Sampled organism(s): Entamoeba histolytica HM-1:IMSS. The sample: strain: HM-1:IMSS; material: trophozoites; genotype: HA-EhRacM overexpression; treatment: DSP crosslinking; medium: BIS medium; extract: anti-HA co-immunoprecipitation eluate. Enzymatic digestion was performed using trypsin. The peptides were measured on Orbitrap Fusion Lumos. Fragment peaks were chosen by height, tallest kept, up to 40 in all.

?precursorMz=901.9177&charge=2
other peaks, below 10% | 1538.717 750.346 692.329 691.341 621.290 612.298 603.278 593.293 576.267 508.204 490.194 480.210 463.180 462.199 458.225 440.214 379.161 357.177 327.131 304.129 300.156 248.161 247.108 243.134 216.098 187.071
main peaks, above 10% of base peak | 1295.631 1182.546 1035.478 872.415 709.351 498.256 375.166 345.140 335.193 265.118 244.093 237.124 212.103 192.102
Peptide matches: {"YTGGELFYYPNYSTK": "99%"}
Mods: none | Theoretical neutral mass: 1801.8199 Da | Precursor mass error: +0.5 ppm | Backbone bonds with an ion: 11 of 14 | Protein match: Protein transport protein Sec24, putative (EHI_048310, A0A8U0WPL7) | Location: 477-491 | Protein's organism: Entamoeba histolytica | Measured neutral mass: 1801.821 Da
Peak annotations:
  187.071 int(GE)
  212.103 int(PN)
  216.098 int(TGG)
  237.124 a2
  243.134 int(EL)
  244.093 int(GGE)
  247.108 b2-H2O
  248.161 y2
  265.118 b2
  300.156 int(GEL)
  304.129 b3-H2O
  335.193 y3
  345.140 int(TGGE)
  357.177 int(GGEL)
  375.166 int(YPN)
  379.161 b4
  462.199 int(PNYS)
  480.210 a5
  490.194 b5-H2O
  498.256 y4
  508.204 b5
  593.293 a6
  603.278 b6-H2O
  612.298 y5
  621.290 b6
  691.341 y6-H2O
  692.329 y6-NH3
  709.351 y6
  750.346 b7-H2O
  872.415 y7
  1035.478 y8
  1182.546 y9
  1295.631 y10
  1538.717 y13